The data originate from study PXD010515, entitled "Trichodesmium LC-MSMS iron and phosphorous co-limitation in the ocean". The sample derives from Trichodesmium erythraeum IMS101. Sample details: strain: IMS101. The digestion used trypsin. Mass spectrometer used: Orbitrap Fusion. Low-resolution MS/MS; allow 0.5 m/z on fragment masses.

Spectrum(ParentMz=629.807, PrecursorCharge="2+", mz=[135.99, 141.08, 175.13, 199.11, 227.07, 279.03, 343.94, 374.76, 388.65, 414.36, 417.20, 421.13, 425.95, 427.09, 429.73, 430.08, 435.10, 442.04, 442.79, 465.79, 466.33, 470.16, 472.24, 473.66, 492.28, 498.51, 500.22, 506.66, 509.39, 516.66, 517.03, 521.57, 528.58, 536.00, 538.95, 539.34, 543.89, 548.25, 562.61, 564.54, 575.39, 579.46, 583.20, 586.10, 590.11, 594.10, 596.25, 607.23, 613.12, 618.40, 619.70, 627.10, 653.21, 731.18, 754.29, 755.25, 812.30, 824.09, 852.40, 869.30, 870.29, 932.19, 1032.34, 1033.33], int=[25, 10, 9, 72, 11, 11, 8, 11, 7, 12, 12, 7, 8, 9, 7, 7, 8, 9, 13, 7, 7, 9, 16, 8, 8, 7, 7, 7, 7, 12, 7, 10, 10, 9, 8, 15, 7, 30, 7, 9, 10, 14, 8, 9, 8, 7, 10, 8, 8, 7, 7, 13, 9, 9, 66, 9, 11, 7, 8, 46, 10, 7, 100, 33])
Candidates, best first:
1) LIYDTNSNYR - almost certain
Calculated monoisotopic mass: 1257.5990 Da
Share of listed intensity explained: 47%
Bonds covered: 6 of 9
Source protein: Phycobilisome linker polypeptide (Tery_2486, Q111Y0)
Organism: Trichodesmium erythraeum
Explained peaks: 135.99 is immonium Y; 175.13 is y1; 199.11 is a2; 227.07 is b2; 516.66 is y8++; 539.34 is y4; 653.21 is y5; 754.29 is y6; 755.25 is y6 M+1; 869.30 is y7; 870.29 is y7 M+1; 1032.34 is y8; 1033.33 is y8 M+1